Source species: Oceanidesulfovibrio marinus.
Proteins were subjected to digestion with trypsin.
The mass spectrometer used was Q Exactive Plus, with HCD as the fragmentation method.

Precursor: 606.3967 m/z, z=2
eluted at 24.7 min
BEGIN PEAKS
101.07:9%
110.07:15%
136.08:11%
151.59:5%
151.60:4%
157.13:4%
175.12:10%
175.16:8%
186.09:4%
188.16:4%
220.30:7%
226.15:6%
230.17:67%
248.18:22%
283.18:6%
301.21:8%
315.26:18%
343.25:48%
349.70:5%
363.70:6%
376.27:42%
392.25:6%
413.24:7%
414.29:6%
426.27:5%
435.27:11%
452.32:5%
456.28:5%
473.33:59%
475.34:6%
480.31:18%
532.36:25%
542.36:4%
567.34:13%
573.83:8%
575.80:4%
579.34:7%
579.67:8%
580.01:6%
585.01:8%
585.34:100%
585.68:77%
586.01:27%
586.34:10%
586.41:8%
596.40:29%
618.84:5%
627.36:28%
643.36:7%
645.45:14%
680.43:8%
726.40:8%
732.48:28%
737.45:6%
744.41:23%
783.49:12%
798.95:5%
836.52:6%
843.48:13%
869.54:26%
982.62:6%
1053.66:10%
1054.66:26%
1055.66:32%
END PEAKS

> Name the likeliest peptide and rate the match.
1) (tmt)-LHSLGVK(tmt): 99%

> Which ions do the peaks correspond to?
110.07  imm. H
230.17  intact tag
315.26  a1
343.25  b1
376.27  y1
426.27  y6-H2O++
435.27  y6++
452.32  a2
475.34  y2
480.31  b2
532.36  y3
567.34  b3
645.45  y4
680.43  b4
732.48  y5
737.45  b5
836.52  b6
869.54  y6